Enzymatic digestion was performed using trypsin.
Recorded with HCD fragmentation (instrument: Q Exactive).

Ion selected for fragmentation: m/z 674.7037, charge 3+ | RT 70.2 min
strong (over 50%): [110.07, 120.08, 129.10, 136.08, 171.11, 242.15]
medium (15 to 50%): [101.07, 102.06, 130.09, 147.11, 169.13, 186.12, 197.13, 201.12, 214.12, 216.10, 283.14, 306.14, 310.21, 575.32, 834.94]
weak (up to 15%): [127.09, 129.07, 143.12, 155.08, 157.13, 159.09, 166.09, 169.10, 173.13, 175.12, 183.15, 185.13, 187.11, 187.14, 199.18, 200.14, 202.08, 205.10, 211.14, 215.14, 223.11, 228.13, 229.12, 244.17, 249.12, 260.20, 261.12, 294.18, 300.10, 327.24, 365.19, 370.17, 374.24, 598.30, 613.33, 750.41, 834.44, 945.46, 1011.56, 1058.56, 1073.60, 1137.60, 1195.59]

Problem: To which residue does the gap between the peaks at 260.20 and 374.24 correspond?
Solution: gap=114.04; residue=asparagine (N); residue mass=114.04

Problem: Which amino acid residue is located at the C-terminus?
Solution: K (lysine).

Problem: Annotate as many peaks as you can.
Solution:
- 147.11: y1 +K
- 260.20: y2 +L
- 374.24: y3 +N
- 294.18: y5++ +NV
- 945.46: y8 +NDE
- 1195.59: y10 +HL
- 598.30: y10++
- 834.44: y14++
- 171.11: b2 +LG
- 242.15: b3 +A
- 129.10: y1-H2O
- 130.09: y1-NH3
- 143.12: a2
- 310.21: int LPV
- 102.06: imm. E
- 110.07: imm. H
- 136.08: imm. Y
- 834.94: y14++ iso1

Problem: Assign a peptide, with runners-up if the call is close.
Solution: LGALPVLYHLNDENVNLK - confident, 99%

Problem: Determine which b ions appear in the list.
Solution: b2 and b3.

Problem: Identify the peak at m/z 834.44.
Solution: For m/z 834.44, the assignment is y14++: the last 14 residues (PVLYHLNDENVNLK), charge 2+.

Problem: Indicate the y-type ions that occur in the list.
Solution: y1, y2, y3, y5, y8, y10 and y14.

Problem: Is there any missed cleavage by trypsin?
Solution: Missed cleavages: none.